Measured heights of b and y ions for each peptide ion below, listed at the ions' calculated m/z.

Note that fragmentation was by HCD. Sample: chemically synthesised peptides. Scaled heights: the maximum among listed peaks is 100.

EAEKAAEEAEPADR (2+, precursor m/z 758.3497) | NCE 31
175.119 / 17 <y1> | 201.087 / 10 <b2> | 290.146 / 1 <y2> | 330.130 / 10 <b3> | 458.236 / 52 <y4> | 529.262 / 26 <b5> | 587.278 / 11 <y5> | 593.789 / 38 <y11 2+> |
600.299 / 13 <b6> | 658.310 / 40 <y12 2+> | 658.315 / 40 <y6> | 693.828 / 9 <y13 2+> | 729.341 / 10 <b7> | 787.358 / 31 <y7> | 858.384 / 5 <b8> | 916.401 / 41 <y8> |
929.421 / 3 <b9> | 987.438 / 83 <y9> | 1058.464 / 100 <b10> | 1058.475 / 100 <y10> | 1186.570 / 10 <y11> | 1341.580 / 1 <b13>

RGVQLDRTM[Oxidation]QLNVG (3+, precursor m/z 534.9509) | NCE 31
175.108 / 10 <y2> | 221.132 / 3 <b4 2+> | 289.151 / 2 <y3> | 313.198 / 3 <b3> | 413.238 / 3 <b7 2+> | 441.257 / 5 <b4> | 463.762 / 3 <b8 2+> | 537.280 / 22 <b9 2+> |
601.309 / 56 <b10 2+> | 657.851 / 26 <b11 2+> | 669.368 / 4 <b6> | 714.872 / 100 <b12 2+> | 764.407 / 2 <b13 2+>

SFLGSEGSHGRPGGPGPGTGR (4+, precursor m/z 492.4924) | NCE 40
175.119 / 36 <y1> | 235.108 / 42 <b2> | 244.135 / 8 <y5 2+> | 321.172 / 9 <y7 2+> | 333.188 / 4 <y3> | 390.210 / 9 <y4> | 401.543 / 35 <y13 3+> | 426.720 / 9 <y10 2+> |
430.553 / 8 <y14 3+> | 449.561 / 22 <y15 3+> | 487.262 / 21 <y5> | 492.575 / 11 <y16 3+> | 504.770 / 5 <y11 2+> | 521.585 / 20 <y17 3+> | 533.281 / 100 <y12 2+> | 540.593 / 41 <y18 3+> |
544.284 / 14 <y6> | 558.265 / 4 <b11 2+> | 578.287 / 13 <y19 3+> | 601.810 / 67 <y13 2+> | 606.791 / 3 <b12 2+> | 641.337 / 10 <y7> | 645.327 / 38 <y14 2+> | 673.837 / 100 <y15 2+> |
698.358 / 7 <y8> | 738.359 / 26 <y16 2+> | 755.379 / 7 <y9> | 781.875 / 20 <y17 2+> | 810.385 / 52 <y18 2+> | 852.432 / 33 <y10>

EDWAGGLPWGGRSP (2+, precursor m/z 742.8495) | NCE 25
116.071 / 4 <y1> | 203.103 / 2 <y2> | 245.077 / 2 <b2> | 359.204 / 1 <y3> | 378.693 / 4 <y7 2+> | 416.225 / 3 <y4> | 431.156 / 11 <b3> | 473.247 / 12 <y5> |
492.257 / 1 <y10 2+> | 502.193 / 7 <b4> | 527.775 / 1 <y11 2+> | 559.215 / 2 <b5> | 616.236 / 7 <b6> | 620.815 / 8 <y12 2+> | 641.802 / 1 <b12 2+> | 659.326 / 4 <y6> |
685.318 / 3 <b13 2+> | 729.320 / 22 <b7> | 756.379 / 100 <y7> | 826.373 / 1 <b8> | 869.463 / 5 <y8> | 926.484 / 9 <y9> | 983.506 / 28 <y10> | 1012.452 / 2 <b9> |
1054.543 / 13 <y11> | 1069.474 / 1 <b10> | 1240.622 / 1 <y12> | 1282.596 / 2 <b12> | 1369.628 / 1 <b13>

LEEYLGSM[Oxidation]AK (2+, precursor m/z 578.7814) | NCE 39
147.113 / 14 <y1> | 218.150 / 25 <y2> | 243.134 / 100 <b2> | 365.185 / 16 <y3> | 372.177 / 21 <b3> | 393.197 / 1 <y7 2+> | 452.217 / 15 <y4> | 509.239 / 64 <y5> |
535.240 / 3 <b4> | 622.323 / 27 <y6> | 785.386 / 15 <y7> | 914.429 / 9 <y8> | 1043.471 / 1 <y9>

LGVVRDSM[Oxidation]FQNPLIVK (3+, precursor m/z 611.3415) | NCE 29
147.113 / 27 <y1> | 171.113 / 13 <b2> | 246.181 / 26 <y2> | 270.181 / 9 <b3> | 285.205 / 4 <y5 2+> | 359.265 / 12 <y3> | 437.726 / 7 <b8 2+> | 511.260 / 4 <b9 2+> |
569.402 / 42 <y5> | 575.290 / 8 <b10 2+> | 632.311 / 16 <b11 2+> | 640.378 / 5 <b6> | 680.838 / 7 <b12 2+> | 683.445 / 39 <y6> | 727.410 / 10 <b7> | 732.387 / 9 <y12 2+> |
737.380 / 4 <b13 2+> | 781.922 / 36 <y13 2+> | 811.504 / 15 <y7> | 831.456 / 28 <y14 2+> | 843.456 / 3 <b15 2+> | 859.967 / 100 <y15 2+> | 874.445 / 29 <b8> | 958.572 / 13 <y8> |
1021.514 / 16 <b9> | 1149.572 / 2 <b10> | 1263.615 / 6 <b11> | 1473.752 / 3 <b13>

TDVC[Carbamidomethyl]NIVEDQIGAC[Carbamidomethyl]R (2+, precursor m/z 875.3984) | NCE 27
175.119 / 3 <y1> | 217.082 / 8 <b2> | 316.150 / 9 <b3> | 335.150 / 7 <y2> | 406.187 / 5 <y3> | 463.208 / 31 <y4> | 476.181 / 6 <b4> | 576.292 / 10 <y5> |
590.224 / 9 <b5> | 703.308 / 20 <b6> | 704.351 / 17 <y6> | 717.827 / 2 <y12 2+> | 767.361 / 2 <y13 2+> | 802.376 / 5 <b7> | 819.378 / 23 <y7> | 931.419 / 3 <b8> |
948.420 / 55 <y8> | 1046.446 / 1 <b9> | 1047.489 / 100 <y9> | 1160.573 / 19 <y10> | 1174.505 / 2 <b10> | 1274.616 / 23 <y11> | 1287.589 / 2 <b11> | 1344.610 / 1 <b12> |
1434.646 / 12 <y12> | 1533.715 / 1 <y13>